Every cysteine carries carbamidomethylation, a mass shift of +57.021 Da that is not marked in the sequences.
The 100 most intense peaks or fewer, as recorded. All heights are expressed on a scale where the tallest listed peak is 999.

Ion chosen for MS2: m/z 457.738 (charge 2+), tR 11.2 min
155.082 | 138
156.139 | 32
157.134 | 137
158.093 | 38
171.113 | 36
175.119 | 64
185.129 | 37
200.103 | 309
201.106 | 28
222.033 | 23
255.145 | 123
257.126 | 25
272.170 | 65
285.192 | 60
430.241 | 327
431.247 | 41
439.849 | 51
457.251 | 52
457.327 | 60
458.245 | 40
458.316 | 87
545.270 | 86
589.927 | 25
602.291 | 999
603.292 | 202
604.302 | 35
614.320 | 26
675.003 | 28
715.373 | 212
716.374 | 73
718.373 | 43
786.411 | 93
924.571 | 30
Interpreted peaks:
175.119	y1
272.170	y2
430.241	y4
545.270	y5
602.291	y6
715.373	y7
786.411	y8
200.103	b3
158.093	y1-17
255.145	y2-17
157.134	internal AI-28
171.113	internal IG
185.129	internal AI
201.106	b3 M+1
431.247	y4 M+1
603.292	y6 M+1
716.374	y7 M+1
Match: GAAIGDSAPR, probability 0.99
Formula: C37H63N13O14
Theoretical neutral mass: 913.4617 Da
Share of listed intensity explained: 79%
Bond coverage: 7 of 9
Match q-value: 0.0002
Precursor neutral mass: 913.461 Da
Order taken from the database: G1-A2, S7-A8

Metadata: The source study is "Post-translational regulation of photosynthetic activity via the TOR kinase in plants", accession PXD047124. The analysed material came from Nicotiana benthamiana. Sample conditions: material: leaf; treatment: biotin labelling; extract: streptavidin enrichment of biotinylated proteins. Peptides were generated by digestion with trypsin. Fragment spectra were generated by HCD and measured on Q Exactive.